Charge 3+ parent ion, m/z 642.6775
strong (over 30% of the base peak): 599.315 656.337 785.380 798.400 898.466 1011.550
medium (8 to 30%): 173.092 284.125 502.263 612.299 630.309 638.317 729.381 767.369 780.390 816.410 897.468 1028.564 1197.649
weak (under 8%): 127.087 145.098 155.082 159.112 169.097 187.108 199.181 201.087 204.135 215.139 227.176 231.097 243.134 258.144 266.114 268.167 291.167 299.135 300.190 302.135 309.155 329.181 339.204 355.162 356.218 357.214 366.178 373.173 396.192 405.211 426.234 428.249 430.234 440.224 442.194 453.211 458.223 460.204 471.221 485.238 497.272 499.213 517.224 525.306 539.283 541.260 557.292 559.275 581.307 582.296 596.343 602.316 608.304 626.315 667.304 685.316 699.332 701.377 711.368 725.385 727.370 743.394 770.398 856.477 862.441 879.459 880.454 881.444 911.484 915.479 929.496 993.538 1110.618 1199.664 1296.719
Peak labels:
204.135	y2
291.167	y3
405.211	y4
502.263	y5
599.315	y6
656.337	y7
785.380	y8
898.466	y9
1011.550	y10
1110.618	y11
1197.649	y12
1296.719	y13
173.092	b2
302.135	b3
373.173	b4
460.204	b5
517.224	b6
630.309	b7
729.381	b8
816.410	b9
915.479	b10
1028.564	b11
187.108	y2-NH3
485.238	y5-NH3
581.307	y6-H2O
767.369	y8-H2O
880.454	y9-H2O
881.444	y9-NH3
993.538	y10-H2O
497.272	y10-H2O(2+)
155.082	b2-H2O
284.125	b3-H2O
355.162	b4-H2O
442.194	b5-H2O
499.213	b6-H2O
612.299	b7-H2O
711.368	b8-H2O
798.400	b9-H2O
897.468	b10-H2O
145.098	a2
602.316	a7
199.181	int. LL-CO
201.087	int. EA
215.139	int. LE-CO
227.176	int. LL
231.097	int. TE
243.134	int. LE
258.144	int. SGL
299.135	int. PNS
300.190	int. LVS
309.155	int. PPN
329.181	int. ASGL
356.218	int. LLE
357.214	int. SGLV
366.178	int. GPPN
453.211	int. PPNSG
Sequence: ATEASGLVSVLLEGPPNSGK
ID confidence: 0.99
Modifications: none
Theoretical neutral mass: 1925.0106 Da
Share of listed intensity explained: 86%
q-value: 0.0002
Order taken from the database: A1-T2, G19-K20

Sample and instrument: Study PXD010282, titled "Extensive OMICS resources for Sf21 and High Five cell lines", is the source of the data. The study's record names Spodoptera frugiperda and Trichoplusia ni. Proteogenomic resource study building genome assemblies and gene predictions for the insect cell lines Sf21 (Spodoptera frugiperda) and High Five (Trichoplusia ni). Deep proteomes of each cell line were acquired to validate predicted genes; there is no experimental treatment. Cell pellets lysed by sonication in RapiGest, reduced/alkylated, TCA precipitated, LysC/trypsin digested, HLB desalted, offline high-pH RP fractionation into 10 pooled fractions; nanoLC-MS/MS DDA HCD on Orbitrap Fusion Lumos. Protein digestion was performed with trypsin. Note that fragments of known charge are reported as if singly charged.